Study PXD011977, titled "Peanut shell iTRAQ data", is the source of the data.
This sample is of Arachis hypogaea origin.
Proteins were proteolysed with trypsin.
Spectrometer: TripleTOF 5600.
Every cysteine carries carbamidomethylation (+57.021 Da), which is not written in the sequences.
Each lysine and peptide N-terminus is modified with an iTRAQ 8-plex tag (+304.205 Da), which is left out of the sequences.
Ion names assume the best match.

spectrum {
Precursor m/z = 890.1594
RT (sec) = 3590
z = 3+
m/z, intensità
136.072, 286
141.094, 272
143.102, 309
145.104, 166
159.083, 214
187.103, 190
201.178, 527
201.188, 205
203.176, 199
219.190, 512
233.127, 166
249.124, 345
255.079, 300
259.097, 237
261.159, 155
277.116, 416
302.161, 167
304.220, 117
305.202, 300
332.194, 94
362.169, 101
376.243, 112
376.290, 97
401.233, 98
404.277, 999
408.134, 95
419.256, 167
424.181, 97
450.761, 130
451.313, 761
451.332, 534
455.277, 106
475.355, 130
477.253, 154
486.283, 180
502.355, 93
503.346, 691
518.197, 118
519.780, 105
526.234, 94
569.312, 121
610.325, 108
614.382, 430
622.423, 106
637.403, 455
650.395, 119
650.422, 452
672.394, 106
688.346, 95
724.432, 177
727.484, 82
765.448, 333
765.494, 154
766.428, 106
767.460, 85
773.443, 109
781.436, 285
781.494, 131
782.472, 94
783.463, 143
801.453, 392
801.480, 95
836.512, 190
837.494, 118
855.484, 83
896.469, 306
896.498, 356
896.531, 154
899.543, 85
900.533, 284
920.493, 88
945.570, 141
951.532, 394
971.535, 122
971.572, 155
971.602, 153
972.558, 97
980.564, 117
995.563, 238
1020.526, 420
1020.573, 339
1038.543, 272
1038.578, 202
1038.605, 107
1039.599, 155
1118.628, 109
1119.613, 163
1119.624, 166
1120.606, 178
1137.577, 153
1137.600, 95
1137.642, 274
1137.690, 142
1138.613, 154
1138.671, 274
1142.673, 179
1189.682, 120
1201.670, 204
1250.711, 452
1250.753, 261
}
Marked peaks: 451.313 y1; 637.403 y2; 724.432 y3; 781.436 y4; 896.469 y5; 995.563 y6; 404.277 b1; 503.346 b2; 650.422 b3; 765.448 b4; 1038.543 b7; 1137.600 b8; 1250.711 b9; 1020.526 b7-H2O; 1119.613 b8-H2O; 376.290 a1; 475.355 a2; 622.423 a3; 362.169 int VFN(deam)
Interpretation: VVFN(deam)ADSVLFEFVDGSWK [99%]
Mods: deamidation on N4
Theoretical neutral mass: 2667.4046 Da
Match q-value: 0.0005
Organism: Arachis hypogaea
Residues the ladder does not order: A5-S7, F10-F12